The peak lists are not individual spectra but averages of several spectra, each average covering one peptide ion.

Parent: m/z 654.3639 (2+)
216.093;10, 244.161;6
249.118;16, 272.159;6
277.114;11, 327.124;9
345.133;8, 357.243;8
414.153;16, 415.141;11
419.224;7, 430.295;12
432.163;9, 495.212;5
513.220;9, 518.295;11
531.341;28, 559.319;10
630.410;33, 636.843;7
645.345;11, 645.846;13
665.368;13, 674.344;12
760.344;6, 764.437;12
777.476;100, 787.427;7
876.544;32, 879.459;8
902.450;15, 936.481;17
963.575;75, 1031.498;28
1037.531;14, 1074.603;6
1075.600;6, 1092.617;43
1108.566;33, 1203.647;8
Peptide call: NTESVFVTGLIK (confidence 0.99)
Modified residues: none; Formula: C59H98N14O19; Calculated monoisotopic mass: 1306.7133 Da; Intensity explained: 68%; Bonds covered: 7 of 11; Residues the ladder does not order: N1-T2, G9-K12
Assigned peaks:
* 430.295 = y4
* 531.341 = y5
* 630.410 = y6
* 777.476 = y7
* 876.544 = y8
* 963.575 = y9
* 1092.617 = y10
* 216.093 = b2
* 345.133 = b3
* 432.163 = b4
* 1074.603 = y10-H2O
* 1075.600 = y10-NH3
* 327.124 = b3-H2O
* 414.153 = b4-H2O
* 415.141 = b4-NH3
* 513.220 = b5-H2O
* 760.344 = b7-NH3
* 1031.498 = b10-NH3
* 645.345 = precursor-H2O++
* 645.846 = precursor-NH3++
* 272.159 = internal TGL

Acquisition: Species of origin: Zea mays. Fragmented using CID.